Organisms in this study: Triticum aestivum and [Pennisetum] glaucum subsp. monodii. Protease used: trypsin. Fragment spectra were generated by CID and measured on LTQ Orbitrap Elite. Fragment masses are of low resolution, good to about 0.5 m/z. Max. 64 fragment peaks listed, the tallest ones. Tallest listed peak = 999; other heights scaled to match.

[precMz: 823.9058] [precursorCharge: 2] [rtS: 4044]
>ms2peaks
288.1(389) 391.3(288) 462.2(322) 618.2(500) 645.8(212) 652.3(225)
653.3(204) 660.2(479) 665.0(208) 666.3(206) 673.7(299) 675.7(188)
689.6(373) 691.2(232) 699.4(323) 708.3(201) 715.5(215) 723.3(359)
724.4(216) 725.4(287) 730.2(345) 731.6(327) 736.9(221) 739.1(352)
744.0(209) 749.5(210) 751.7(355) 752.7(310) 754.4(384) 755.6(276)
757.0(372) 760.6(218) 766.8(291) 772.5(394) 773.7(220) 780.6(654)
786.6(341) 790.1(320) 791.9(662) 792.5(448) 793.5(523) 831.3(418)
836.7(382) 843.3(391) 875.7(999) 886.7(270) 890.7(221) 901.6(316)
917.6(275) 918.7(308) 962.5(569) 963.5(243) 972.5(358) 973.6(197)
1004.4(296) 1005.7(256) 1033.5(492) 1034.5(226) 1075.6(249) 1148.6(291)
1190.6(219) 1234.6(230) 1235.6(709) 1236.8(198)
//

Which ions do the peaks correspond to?
| m/z | ion |
|---|---|
| 391.3 | y3 +SER |
| 462.2 | y4 +A |
| 689.6 | y6 +QV |
| 875.7 | y8 +AD |
| 962.5 | y9 +S |
| 1033.5 | y10 +A |
| 1148.6 | y11 +D |
| 1235.6 | y12 +S |
| 739.1 | y14 2+ +LQ |
| 772.5 | b8 |
| 843.3 | b9 +A |
| 773.7 | b8 M+1 |
| 963.5 | y9 M+1 |
| 1034.5 | y10 M+1 |

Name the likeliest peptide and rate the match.
GLLQSDASADQVASER, probability 0.99